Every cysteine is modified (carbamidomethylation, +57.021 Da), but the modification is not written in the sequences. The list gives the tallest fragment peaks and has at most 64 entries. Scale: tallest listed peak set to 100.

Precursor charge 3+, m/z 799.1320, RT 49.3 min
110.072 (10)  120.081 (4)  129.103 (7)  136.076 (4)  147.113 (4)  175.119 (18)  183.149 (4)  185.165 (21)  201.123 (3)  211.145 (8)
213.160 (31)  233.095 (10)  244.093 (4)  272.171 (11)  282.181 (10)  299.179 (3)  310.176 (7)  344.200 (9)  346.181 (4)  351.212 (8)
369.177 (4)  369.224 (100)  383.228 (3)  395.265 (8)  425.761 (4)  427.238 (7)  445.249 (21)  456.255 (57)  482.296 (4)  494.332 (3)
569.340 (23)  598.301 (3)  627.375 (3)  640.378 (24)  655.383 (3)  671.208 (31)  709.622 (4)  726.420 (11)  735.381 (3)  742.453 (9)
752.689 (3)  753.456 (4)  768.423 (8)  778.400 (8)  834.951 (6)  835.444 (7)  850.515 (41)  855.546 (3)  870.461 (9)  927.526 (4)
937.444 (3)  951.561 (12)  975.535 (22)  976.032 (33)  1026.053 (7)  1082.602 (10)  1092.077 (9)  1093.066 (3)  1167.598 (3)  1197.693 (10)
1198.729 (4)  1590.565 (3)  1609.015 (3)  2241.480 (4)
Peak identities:
ion	m/z
imm. Y	136.076
y1	175.119
internal-PL-CO	183.149
internal-VL-CO	185.165
internal-LS	201.123
internal-PL	211.145
internal-VL	213.160
internal-MT	233.095
y2	272.171
internal-PLA	282.181
internal-VLM	344.200
internal-LMT	346.181
y3-H2O	351.212
y3	369.224
internal-TPLA	383.228
internal-PLAL	395.265
y8++	425.761
internal-VLMT	445.249
y4	456.255
internal-PLALS	482.296
y5	569.340
y6	640.378
y7	753.456
y8	850.515
y9	951.561
y10	1082.602
Likeliest peptide: [+43.0058]-KPGYKIKSRVLMTPLALSPPR [probable]
Modified residues: carbamylation on the N-terminus | Calculated mass: 2394.3933 Da | Precursor mass error: -8.0 ppm | Share of listed intensity explained: 62% | Source protein: Sex comb on midleg-like protein 4 (SCML4, Q8N228) | Location: 48-68 | Species: Homo sapiens | Observed mass: 2394.374 Da

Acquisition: The origin of the sample is Homo sapiens. The digestion used trypsin. Method used for fragmentation: HCD.